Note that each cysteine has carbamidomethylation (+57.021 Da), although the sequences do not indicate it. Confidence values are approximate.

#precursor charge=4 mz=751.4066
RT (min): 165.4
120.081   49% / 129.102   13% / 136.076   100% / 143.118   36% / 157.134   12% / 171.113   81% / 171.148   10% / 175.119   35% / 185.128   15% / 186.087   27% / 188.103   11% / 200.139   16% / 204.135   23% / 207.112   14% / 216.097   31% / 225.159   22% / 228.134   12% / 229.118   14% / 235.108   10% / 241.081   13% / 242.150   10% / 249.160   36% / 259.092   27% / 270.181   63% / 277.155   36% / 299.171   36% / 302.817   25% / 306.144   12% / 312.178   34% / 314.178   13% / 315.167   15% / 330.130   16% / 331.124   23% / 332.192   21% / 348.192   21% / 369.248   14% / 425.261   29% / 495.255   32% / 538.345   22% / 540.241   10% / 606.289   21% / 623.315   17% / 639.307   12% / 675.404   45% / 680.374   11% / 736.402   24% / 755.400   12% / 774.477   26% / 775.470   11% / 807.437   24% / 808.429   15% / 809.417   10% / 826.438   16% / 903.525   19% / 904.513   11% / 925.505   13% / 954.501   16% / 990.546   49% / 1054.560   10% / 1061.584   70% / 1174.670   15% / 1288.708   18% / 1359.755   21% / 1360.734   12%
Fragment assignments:
- imm(Y), 136.08
- a2, 143.12
- int(AL-CO), 157.13
- b2, 171.11
- y1, 175.12
- int(AL), 185.13
- int(AN), 186.09
- int(NI-CO), 200.14
- int(NI), 228.13
- int(VE), 229.12
- int(EE-H2O), 241.08
- int(LY-CO), 249.16
- int(EE), 259.09
- b3, 270.18
- int(LY), 277.16
- int(LAN), 299.17
- y2, 312.18
- int(EEA), 330.13
- int(ALY), 348.19
- b4, 369.25
- y3, 425.26
- y4, 538.35
- y5, 675.40
- y12²⁺, 680.37
- b9, 755.40
- y6, 774.48
- b10-H2O, 808.43
- b10-NH3, 809.42
- b10, 826.44
- y7, 903.53
- b11, 925.51
- y8, 990.55
- b12, 1054.56
- y9, 1061.58
- y10, 1174.67
- y11, 1288.71
- y12, 1359.76
ID: VAVVGGGNTAVEEALYLANIASEVHLIHR
Match probability: 0.99
PTMs: none
Molecular formula: C133H216N38O41
Theoretical neutral mass: 3001.5985 Da
Intensity explained: 68%
Bonds covered: 19 of 28
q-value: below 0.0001
Protein match: Thioredoxin reductase (trxB, B4EV88)
Position in protein: 149-177
Protein's organism: Proteus mirabilis
Residues the ladder does not order: V1-A2, G5-T9, E13-L17
Probably mixed in: NTDMFGYVDGLSFALQYQGK, charge 3, m/z 752.02; its peaks: y2 204.14, b2 216.10, b3 331.12, y3 332.19, y4 495.26, y5 623.32, y6 736.40, y7 807.44, y8 954.50

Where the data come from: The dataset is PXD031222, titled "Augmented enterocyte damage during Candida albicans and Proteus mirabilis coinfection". The study covers Candida albicans and Proteus mirabilis HI4320. Experimental condition: strain: HI4320; medium: KBM cell culture medium; treatment: none (unconditioned medium); time: 5 h. For digestion, trypsin was used. Data acquired on Q Exactive HF.